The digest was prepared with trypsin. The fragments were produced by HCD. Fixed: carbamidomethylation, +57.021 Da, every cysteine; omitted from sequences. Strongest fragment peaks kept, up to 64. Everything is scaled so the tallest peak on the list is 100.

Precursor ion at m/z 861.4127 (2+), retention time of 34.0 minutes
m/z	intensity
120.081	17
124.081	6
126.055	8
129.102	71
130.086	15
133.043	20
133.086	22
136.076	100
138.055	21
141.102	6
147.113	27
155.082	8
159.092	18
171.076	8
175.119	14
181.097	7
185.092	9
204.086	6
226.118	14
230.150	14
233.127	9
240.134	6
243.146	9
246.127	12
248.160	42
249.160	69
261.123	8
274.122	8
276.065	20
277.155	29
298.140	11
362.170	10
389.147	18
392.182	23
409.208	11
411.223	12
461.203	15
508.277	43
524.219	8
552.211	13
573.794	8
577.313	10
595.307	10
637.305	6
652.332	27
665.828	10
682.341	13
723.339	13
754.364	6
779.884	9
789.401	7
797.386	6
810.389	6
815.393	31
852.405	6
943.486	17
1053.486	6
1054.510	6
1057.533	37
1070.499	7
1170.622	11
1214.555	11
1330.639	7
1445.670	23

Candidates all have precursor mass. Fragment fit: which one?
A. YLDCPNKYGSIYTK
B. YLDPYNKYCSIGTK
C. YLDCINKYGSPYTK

YLDCINKYGSPYTK, labeled C. Count of matched b and y ions: 12 for A, 9 for B and 20 for C.

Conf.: firm
What each peak is: 129.10: y1-H2O, 130.09: y1-NH3, 133.04: imm. C(cam), 136.08: imm. Y, 147.11: y1, 185.09: internal SP, 230.15: y2-H2O, 233.13: internal PY-CO, 243.15: internal NK, 246.13: internal CI-CO, 248.16: y2, 249.16: a2, 261.12: internal PY, 274.12: internal CI, 276.07: internal DC, 277.16: b2, 362.17: internal PYT, 389.15: internal LDC, 392.18: b3, 411.22: y3, 508.28: y4, 524.22: a4, 552.21: b4, 595.31: y5, 652.33: y6, 665.83: y11^2, 723.34: y12^2, 779.88: y13^2, 797.39: y7-H2O, 815.39: y7, 852.41: prec-H2O^2, 943.49: y8, 1057.53: y9, 1070.50: b8, 1170.62: y10, 1214.56: b10, 1330.64: y11, 1445.67: y12